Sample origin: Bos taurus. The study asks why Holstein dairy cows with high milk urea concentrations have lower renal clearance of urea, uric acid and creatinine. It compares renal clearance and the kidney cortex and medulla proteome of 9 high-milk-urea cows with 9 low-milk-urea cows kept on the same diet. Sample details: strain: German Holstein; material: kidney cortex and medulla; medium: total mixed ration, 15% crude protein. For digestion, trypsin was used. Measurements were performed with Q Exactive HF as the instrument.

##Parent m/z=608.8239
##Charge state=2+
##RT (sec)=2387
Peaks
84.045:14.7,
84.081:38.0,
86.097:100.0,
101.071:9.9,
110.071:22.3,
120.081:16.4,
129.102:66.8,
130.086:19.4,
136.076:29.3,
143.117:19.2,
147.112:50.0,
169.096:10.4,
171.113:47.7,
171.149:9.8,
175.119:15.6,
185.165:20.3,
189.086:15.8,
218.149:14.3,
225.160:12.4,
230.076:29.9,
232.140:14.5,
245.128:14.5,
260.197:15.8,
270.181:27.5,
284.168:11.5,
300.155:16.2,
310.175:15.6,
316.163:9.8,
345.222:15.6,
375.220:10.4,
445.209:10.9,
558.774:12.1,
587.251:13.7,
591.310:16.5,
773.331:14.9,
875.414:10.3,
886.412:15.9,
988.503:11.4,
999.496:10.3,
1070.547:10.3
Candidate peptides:
#1 RNNSDWLLAK | 99%
Modified residues: none; Precursor error: -2.3 ppm; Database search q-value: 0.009; Protein match: NAD-capped RNA hydrolase NUDT12 (NUDT12, Q29RH3); Protein positions: 115-124; Species: Bos taurus; Precursor neutral mass: 1215.633 Da
Fragment ions:
  86.097 L/I immonium
  129.102 y1-H2O
  147.112 y1
  84.081 K-NH3 immonium
  130.086 y1-NH3
  886.412 b7
  773.331 b6
  218.149 y2
  587.251 b5
  999.496 b8